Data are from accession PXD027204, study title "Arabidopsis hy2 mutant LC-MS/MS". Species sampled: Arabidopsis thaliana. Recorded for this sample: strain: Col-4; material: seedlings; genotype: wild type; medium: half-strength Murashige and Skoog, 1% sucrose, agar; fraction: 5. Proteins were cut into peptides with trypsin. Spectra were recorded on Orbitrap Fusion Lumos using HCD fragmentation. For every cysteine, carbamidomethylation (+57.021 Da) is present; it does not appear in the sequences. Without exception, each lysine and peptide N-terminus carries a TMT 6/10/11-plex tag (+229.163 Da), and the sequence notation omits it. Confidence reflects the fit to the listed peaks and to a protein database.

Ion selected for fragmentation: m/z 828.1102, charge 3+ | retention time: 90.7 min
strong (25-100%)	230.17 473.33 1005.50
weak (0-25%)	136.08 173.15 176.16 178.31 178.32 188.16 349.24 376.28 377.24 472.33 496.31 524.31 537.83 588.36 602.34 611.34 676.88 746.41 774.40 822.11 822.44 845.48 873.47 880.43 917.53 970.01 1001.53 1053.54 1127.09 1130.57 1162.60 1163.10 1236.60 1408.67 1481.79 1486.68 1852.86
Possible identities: {"FFSYVQEYDEKDPK": "99%"}
Molecular formula: C108[13C]12H175N20[15N]3O33; Cleavages seen: 11 of 13; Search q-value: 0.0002; Stretches of unproven order: Y8-D9, E10-K11
Peak annotations: 136.08 imm Y | 230.17 intact tag | 349.24 a1+ | 376.28 y1+ | 377.24 b1+ | 473.33 y2+ | 496.31 a2+ | 524.31 b2+ | 537.83 y5++ | 588.36 y3+ | 602.34 internal DEK | 611.34 b3+ | 676.88 y7++ | 746.41 a4+ | 774.40 b4+ | 822.11 prec-H2O+++ | 822.44 prec-NH3+++ | 845.48 a5+ | 873.47 b5+ | 1001.53 b6+ | 1005.50 b12++ | 1053.54 y13++ | 1130.57 b7+ | 1408.67 b9+ | 1481.79 y8+